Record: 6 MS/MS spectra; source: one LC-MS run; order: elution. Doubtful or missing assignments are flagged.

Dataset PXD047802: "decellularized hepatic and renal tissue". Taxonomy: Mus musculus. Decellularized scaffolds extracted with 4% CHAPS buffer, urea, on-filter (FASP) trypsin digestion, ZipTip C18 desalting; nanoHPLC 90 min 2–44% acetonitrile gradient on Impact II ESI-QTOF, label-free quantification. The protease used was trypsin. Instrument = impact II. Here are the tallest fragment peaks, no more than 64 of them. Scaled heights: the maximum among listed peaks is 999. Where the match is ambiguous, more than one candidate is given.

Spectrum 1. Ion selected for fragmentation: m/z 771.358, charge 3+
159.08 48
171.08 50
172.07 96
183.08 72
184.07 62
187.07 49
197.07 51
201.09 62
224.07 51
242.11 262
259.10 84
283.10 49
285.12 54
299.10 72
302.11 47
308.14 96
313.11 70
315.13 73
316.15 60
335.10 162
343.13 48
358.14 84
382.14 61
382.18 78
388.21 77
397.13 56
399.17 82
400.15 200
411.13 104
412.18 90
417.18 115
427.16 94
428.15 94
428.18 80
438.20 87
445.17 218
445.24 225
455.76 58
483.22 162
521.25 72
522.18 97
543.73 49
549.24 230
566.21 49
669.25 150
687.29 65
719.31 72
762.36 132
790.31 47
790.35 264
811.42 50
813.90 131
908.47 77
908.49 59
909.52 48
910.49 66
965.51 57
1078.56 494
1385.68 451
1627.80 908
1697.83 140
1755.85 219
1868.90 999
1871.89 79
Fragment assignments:
445.24 y5
811.42 y9
908.49 y10
965.51 y11
1078.56 y12
1385.68 y15
813.90 y18²⁺
1697.83 y19
187.07 b2
445.17 b5
283.10 b3-H2O
427.16 b5-H2O
428.15 b5-NH3
669.25 b8-NH3
417.18 a5
242.11 int. P[Oxidation]GA
259.10 int. NGS
308.14 int. P[Oxidation]GH
412.18 int. P[Oxidation]GAP[Oxidation]G
438.20 int. P[Oxidation]GPP[Oxidation]G
483.22 int. P[Oxidation]GAP[Oxidation]GA
549.24 int. P[Oxidation]GAP[Oxidation]GH
Rank 1: GENGSP[Oxidation]GAP[Oxidation]GAP[Oxidation]GHP[Oxidation]GPP[Oxidation]GPVGPSGK [less likely]
Measured neutral mass: 2311.052 Da

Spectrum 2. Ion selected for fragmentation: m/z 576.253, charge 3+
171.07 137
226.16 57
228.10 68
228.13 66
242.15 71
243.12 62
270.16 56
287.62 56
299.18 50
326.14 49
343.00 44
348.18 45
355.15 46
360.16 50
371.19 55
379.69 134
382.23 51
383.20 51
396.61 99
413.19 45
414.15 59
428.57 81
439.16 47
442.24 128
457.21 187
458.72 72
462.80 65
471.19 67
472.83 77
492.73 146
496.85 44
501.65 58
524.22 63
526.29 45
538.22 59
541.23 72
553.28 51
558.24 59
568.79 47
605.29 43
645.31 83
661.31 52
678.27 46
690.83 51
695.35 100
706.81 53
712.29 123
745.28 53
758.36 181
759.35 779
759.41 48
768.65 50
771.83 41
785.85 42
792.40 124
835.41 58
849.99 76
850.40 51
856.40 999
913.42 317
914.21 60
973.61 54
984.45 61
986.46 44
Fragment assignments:
645.31 y6
758.36 y7
379.69 y7²⁺
541.23 b6
Rank 1: GEPGSP[Oxidation]GENGAP[Oxidation]GQMGPR [less likely]; or GEP[Oxidation]GSPGENGAP[Oxidation]GQMGPR [less likely]
The peaks do not settle the modification site.
Measured neutral mass: 1725.737 Da

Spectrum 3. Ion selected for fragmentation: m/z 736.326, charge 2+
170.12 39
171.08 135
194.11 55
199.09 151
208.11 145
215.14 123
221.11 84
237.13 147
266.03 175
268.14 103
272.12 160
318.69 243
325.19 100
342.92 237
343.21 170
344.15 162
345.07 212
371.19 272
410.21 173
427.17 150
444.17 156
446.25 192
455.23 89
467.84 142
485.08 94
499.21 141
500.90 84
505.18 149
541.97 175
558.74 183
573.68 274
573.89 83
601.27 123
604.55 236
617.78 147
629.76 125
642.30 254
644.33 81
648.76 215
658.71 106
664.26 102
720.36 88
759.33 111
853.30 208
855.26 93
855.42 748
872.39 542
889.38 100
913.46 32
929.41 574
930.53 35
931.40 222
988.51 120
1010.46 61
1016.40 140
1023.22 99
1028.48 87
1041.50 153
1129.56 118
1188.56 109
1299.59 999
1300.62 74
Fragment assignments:
759.33 y7
872.39 y8
929.41 y9
1028.48 y10
1299.59 y13
444.17 b5
1010.46 y10-H2O
272.12 int. P[Oxidation]GT
371.19 int. P[Oxidation]GTV
Rank 1: GDP[Oxidation]GTVGP[Oxidation]P[Oxidation]GPMGER [less likely]
Measured neutral mass: 1470.637 Da

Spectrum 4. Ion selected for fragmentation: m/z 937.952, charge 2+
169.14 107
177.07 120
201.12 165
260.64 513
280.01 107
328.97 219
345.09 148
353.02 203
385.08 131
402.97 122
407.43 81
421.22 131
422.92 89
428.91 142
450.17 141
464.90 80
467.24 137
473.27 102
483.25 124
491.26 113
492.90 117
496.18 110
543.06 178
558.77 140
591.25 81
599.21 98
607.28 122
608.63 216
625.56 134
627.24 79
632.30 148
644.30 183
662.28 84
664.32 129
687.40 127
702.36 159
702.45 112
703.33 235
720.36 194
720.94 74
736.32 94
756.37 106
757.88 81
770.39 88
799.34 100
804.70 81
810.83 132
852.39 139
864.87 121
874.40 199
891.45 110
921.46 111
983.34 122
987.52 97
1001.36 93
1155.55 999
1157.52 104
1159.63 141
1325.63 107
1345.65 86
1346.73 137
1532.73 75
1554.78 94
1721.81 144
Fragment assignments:
1155.55 y12
1325.63 y14
607.28 b7
720.36 b8
1532.73 y16-H2O
852.39 y18-NH3²⁺
702.36 b8-H2O
703.33 b8-NH3
Rank 1: GPP[Oxidation]GPQGLP[Oxidation]GQP[Oxidation]GTAGEPGR [less likely]; or GPP[Oxidation]GPQGLP[Oxidation]GQPGTAGEP[Oxidation]GR [less likely]; or GPP[Oxidation]GPQGLPGQP[Oxidation]GTAGEP[Oxidation]GR [less likely]
The peaks do not settle the modification site.
Measured neutral mass: 1873.889 Da

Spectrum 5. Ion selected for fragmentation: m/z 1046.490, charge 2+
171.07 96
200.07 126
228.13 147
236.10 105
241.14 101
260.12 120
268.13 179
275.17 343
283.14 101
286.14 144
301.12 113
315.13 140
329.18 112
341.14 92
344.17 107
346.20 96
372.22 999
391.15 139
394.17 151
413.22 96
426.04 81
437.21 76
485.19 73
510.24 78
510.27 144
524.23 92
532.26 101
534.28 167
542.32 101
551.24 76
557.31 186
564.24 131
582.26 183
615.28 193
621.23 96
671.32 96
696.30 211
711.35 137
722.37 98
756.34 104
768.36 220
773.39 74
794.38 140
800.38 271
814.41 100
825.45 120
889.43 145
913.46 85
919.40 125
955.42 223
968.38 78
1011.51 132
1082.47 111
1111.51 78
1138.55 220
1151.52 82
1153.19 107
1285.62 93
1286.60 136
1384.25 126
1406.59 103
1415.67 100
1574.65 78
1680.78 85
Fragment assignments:
275.17 y3
372.22 y4
557.31 y6
800.38 y9
1138.55 y13
1285.62 y14
1680.78 y19
889.43 y20²⁺
315.13 b4
582.26 b7
1082.47 b13
394.17 b5-H2O
564.24 b7-H2O
268.13 int. GPP[Oxidation]
283.14 int. GQP
Rank 1: GEAGPP[Oxidation]GPAGFAGPP[Oxidation]GADGQPGAK [less likely]
Measured neutral mass: 2090.965 Da

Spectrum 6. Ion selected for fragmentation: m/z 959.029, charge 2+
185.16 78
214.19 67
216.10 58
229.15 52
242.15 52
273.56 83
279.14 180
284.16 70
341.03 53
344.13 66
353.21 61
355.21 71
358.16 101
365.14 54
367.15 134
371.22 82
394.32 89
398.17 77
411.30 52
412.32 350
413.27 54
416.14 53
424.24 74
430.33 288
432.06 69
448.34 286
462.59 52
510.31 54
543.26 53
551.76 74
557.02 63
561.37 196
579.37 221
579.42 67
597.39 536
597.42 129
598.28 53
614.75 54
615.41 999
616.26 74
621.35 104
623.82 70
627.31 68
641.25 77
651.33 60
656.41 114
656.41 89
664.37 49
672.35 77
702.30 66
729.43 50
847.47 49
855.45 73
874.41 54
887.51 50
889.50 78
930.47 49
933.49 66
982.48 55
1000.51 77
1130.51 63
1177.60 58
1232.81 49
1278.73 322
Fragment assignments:
279.14 y2
242.15 b2
1000.51 b9
982.48 b9-H2O
Rank 1: LQSLVESQDLVISLLPY [about even]
Measured neutral mass: 1916.043 Da